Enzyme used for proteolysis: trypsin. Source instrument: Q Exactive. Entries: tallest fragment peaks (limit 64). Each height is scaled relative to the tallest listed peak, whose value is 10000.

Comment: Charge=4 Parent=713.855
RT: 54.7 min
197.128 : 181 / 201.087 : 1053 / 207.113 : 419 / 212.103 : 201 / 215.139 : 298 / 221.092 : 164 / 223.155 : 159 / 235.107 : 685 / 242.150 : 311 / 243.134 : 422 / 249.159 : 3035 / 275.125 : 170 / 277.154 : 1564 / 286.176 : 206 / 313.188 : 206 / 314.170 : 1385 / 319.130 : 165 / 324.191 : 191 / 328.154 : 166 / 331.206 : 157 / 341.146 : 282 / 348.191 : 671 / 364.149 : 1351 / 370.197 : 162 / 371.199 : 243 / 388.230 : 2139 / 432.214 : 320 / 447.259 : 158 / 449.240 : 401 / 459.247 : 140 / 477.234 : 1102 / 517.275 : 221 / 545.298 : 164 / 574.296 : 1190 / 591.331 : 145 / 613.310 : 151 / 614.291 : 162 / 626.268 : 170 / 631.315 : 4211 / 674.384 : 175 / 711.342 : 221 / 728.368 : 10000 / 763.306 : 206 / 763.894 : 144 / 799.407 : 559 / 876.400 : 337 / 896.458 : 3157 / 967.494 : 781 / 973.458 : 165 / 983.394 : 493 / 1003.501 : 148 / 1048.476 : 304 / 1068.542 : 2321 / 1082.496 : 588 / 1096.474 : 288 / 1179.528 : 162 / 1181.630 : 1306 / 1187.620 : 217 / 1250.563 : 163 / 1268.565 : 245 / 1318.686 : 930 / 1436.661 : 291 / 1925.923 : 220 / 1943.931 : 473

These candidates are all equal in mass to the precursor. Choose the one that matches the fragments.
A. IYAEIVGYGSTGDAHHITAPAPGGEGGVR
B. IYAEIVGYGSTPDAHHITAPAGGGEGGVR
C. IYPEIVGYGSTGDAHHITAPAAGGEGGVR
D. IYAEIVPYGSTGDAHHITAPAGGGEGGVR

A, i.e. IYAEIVGYGSTGDAHHITAPAPGGEGGVR.

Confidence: near certain, 99%
Ions assigned: 331.206 = y3 | 388.230 = y4 | 517.275 = y5 | 574.296 = y6 | 631.315 = y7 | 728.368 = y8 | 799.407 = y9 | 896.458 = y10 | 967.494 = y11 | 1068.542 = y12 | 1181.630 = y13 | 1318.686 = y14 | 763.894 = y16^2 | 1943.931 = y21 | 277.154 = b2 | 348.191 = b3 | 477.234 = b4 | 371.199 = y4-NH3 | 613.310 = y7-H2O | 614.291 = y7-NH3 | 711.342 = y8-NH3 | 1925.923 = y21-H2O | 249.159 = a2 | 449.240 = a4 | 197.128 = int IT-H2O | 201.087 = int AE | 207.113 = int YA-CO | 212.103 = int PGG | 215.139 = int IT | 221.092 = int GY | 235.107 = int YA | 243.134 = int EI | 275.125 = int HH | 286.176 = int ITA | 314.170 = int AEI | 341.146 = int PGGE | 364.149 = int YAE | 459.247 = int AHHI